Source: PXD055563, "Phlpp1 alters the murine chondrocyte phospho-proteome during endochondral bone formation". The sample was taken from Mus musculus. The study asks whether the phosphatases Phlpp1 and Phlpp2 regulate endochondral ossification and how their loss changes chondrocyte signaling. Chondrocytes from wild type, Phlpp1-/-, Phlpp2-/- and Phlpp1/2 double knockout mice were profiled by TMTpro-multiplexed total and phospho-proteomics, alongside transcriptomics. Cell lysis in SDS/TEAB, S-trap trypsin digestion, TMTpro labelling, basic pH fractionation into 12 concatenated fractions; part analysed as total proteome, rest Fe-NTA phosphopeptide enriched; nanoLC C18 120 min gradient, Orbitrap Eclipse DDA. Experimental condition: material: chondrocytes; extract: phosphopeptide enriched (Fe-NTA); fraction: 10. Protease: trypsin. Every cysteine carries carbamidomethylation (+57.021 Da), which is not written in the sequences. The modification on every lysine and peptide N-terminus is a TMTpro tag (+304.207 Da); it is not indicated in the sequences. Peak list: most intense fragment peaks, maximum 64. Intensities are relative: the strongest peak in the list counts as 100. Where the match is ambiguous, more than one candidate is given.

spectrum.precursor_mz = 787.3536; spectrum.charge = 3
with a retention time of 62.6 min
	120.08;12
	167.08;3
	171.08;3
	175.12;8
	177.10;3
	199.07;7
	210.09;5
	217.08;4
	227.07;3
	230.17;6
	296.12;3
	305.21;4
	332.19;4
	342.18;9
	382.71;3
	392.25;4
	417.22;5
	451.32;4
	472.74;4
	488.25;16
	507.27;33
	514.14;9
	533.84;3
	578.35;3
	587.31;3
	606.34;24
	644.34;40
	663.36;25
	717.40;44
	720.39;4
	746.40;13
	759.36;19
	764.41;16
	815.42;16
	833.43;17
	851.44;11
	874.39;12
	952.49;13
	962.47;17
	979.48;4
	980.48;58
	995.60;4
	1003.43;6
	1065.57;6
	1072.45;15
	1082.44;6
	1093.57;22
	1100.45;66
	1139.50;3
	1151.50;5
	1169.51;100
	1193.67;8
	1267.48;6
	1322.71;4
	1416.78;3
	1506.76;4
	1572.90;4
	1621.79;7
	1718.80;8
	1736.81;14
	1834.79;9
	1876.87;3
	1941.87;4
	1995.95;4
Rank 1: SDVGTSELPS[Phospho]EDDGVEPSR
ID confidence: 99%
Modifications: phosphorylation on S10; Elemental formula: C87[13C]7H152N23[15N]2O43P; Calculated monoisotopic mass: 2359.0389 Da; Explained intensity: 63%; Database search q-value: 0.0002; Protein's organism: Mus musculus; Residues the ladder does not order: P9-S10, E16-S18
Identified fragments: 175.12 is y1; 199.07 is internal-SE-H2O; 217.08 is internal-SE; 305.21 is whole tag; 342.18 is y3-NH3; 392.25 is b1; 488.25 is y4; 507.27 is b2; 578.35 is a3; 587.31 is y5; 606.34 is b3; 644.34 is y6; 663.36 is b4; 746.40 is b5-H2O; 759.36 is y7; 764.41 is b5; 833.43 is b6-H2O; 851.44 is b6; 874.39 is y8; 952.49 is a7; 962.47 is b7-H2O; 980.48 is b7; 1003.43 is y9; 1065.57 is a8; 1072.45 is y10-H3PO4; 1093.57 is b8; 1169.51 is y11-H3PO4; 1267.48 is y11